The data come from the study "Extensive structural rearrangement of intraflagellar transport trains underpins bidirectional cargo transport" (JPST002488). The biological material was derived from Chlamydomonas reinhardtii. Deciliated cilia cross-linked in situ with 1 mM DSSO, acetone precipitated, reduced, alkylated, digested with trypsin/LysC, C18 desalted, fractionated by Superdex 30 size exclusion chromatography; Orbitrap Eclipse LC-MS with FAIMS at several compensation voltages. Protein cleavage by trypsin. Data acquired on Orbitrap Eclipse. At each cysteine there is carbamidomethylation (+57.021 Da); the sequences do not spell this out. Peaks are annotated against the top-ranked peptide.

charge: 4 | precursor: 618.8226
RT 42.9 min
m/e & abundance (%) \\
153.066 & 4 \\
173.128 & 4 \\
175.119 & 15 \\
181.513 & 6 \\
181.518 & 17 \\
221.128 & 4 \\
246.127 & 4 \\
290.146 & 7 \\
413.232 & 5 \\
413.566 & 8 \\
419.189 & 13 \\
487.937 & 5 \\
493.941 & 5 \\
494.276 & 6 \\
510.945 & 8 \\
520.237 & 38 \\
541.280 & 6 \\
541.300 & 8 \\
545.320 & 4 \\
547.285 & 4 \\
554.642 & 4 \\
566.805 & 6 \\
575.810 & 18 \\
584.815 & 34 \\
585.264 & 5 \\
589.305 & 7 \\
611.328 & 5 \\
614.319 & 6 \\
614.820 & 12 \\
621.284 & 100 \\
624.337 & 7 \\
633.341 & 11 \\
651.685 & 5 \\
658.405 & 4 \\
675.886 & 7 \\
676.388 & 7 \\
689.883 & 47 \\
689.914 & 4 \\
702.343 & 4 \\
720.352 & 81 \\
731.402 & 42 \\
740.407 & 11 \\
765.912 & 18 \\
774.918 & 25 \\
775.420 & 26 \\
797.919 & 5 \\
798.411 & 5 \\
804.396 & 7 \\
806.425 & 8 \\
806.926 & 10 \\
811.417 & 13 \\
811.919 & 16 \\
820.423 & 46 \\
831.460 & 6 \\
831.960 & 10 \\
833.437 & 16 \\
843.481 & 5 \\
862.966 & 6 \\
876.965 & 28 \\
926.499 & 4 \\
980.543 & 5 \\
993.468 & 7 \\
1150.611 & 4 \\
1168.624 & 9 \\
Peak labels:
175.12 → y1
290.15 → y2
419.19 → y3
520.24 → y4
621.28 → y5
720.35 → y6
833.44 → y7
993.47 → y8
545.32 → b4
658.41 → b5
843.48 → b7
980.54 → b8
541.30 → b9^2
1168.62 → b10
584.82 → b10^2
633.34 → b11^2
689.88 → b12^2
740.41 → b13^2
493.94 → b13^3
820.42 → b14^2
547.29 → b14^3
876.97 → b15^2
926.50 → b16^2
651.69 → b17^3
702.34 → y6-H2O
1150.61 → b10-H2O
575.81 → b10-H2O^2
624.34 → b11-H2O^2
731.40 → b13-H2O^2
811.42 → b14-H2O^2
614.32 → parent-H2O^4
494.28 → b13^3 M+1
811.92 → b14-H2O^2 M+1
Best candidate: RQLFLQGHTSPITCIVTTEDR (almost certain, 99%)
PTMs: only the fixed ones | Formula: C106H174N32O34S | Calculated monoisotopic mass: 2471.2591 Da | Explained intensity: 71% | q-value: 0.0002 | Order not fixed by the main ion series: R1-F4, Q6-G7